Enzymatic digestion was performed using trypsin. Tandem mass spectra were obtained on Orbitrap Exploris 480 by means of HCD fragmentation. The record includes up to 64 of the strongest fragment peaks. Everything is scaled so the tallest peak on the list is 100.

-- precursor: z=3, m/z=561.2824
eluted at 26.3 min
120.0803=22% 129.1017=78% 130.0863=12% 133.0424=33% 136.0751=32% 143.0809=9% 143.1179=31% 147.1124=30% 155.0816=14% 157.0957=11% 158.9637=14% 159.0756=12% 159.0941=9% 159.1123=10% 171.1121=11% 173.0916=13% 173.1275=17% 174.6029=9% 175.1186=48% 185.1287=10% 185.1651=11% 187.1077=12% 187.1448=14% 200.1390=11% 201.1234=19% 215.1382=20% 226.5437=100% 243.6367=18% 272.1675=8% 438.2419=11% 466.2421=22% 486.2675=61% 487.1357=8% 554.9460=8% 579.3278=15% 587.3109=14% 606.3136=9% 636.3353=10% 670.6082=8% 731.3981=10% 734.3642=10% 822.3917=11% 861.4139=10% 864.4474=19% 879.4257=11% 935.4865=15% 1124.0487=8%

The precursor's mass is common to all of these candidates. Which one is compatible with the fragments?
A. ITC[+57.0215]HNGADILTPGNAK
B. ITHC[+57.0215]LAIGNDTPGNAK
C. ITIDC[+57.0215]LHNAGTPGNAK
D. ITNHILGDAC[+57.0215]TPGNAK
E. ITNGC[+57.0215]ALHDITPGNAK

Answer: D
In terms of matched b and y ions, the counts are 6 for A, 6 for B, 6 for C, 10 for D and 6 for E.

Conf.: very high
Annotation: 129.1017 [y1-H2O] | 130.0863 [y1-NH3] | 133.0424 [immonium C(cam)] | 147.1124 [y1] | 187.1448 [a2] | 200.1390 [y2-H2O] | 201.1234 [y2-NH3] | 215.1382 [b2] | 243.6367 [y5(2+)] | 438.2419 [a4] | 466.2421 [b4] | 486.2675 [y5] | 579.3278 [b5] | 587.3109 [y6] | 734.3642 [y14(2+)] | 864.4474 [b8] | 935.4865 [b9]